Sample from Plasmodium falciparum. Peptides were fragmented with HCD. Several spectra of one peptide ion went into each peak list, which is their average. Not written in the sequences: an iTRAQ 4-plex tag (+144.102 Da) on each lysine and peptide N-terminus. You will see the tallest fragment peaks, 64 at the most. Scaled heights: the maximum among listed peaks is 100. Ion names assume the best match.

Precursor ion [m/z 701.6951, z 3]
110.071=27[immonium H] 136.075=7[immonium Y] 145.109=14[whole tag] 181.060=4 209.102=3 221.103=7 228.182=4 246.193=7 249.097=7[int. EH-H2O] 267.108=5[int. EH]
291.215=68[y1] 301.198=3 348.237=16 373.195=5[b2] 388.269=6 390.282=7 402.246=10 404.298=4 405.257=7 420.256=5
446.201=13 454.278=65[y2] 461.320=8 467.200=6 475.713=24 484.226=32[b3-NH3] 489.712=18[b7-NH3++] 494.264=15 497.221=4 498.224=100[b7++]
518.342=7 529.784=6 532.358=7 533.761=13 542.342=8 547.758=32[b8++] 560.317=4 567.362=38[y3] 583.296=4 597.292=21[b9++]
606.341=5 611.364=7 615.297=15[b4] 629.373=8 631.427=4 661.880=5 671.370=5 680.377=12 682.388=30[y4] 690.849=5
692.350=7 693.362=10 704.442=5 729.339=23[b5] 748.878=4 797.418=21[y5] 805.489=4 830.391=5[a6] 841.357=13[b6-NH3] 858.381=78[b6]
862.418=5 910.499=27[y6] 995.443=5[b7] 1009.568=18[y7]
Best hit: NNQNNEHVVLDDIYK (very strong)
Mods: only the fixed ones; Intensity explained: 70%